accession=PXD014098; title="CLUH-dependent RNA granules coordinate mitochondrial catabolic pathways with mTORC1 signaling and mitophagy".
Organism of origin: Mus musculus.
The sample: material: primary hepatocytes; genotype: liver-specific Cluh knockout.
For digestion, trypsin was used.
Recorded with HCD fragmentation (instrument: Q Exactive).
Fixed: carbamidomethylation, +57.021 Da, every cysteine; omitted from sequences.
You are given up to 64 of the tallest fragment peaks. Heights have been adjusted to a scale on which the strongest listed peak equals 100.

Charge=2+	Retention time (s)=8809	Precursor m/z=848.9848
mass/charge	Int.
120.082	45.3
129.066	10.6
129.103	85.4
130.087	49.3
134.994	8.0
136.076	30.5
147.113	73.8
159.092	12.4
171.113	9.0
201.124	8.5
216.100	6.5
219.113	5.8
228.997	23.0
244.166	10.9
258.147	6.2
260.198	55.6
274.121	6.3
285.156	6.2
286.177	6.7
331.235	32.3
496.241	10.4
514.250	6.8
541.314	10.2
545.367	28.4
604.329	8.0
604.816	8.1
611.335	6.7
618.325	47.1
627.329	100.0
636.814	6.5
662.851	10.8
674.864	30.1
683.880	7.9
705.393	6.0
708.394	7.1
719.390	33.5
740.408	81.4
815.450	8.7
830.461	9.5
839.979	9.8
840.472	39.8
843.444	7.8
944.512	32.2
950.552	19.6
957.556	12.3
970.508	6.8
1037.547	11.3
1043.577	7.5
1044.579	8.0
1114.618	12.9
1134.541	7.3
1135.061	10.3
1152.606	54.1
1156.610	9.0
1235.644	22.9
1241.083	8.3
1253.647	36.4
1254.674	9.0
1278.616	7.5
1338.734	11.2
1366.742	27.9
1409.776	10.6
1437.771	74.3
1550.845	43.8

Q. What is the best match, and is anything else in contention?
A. RGGNLELPLSDTLAIK
Confidence: very strong, 99%

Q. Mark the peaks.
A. 129.10 = y1-H2O; 130.09 = y1-NH3; 147.11 = y1; 201.12 = int LS; 260.20 = y2; 285.16 = int GNL; 286.18 = int TLA; 331.24 = y3; 514.25 = int PLSDT; 545.37 = y5; 618.33 = b12-H2O++; 627.33 = b6; 674.86 = b13-H2O++; 683.88 = b13++; 705.39 = y13-NH3++; 719.39 = b14++; 740.41 = b7; 839.98 = p-H2O++; 840.47 = p-NH3++; 950.55 = b9; 957.56 = y9; 1152.61 = b11; 1235.64 = b12-H2O; 1253.65 = b12; 1338.73 = a13; 1366.74 = b13; 1409.78 = y13-NH3; 1437.77 = b14; 1550.85 = b15
Probable second peptide in the scan: AAFGSFAVNGPTTLVDK (2+), giving 830.46 = y8; 944.51 = y9; 1043.58 = y10; 1114.62 = y11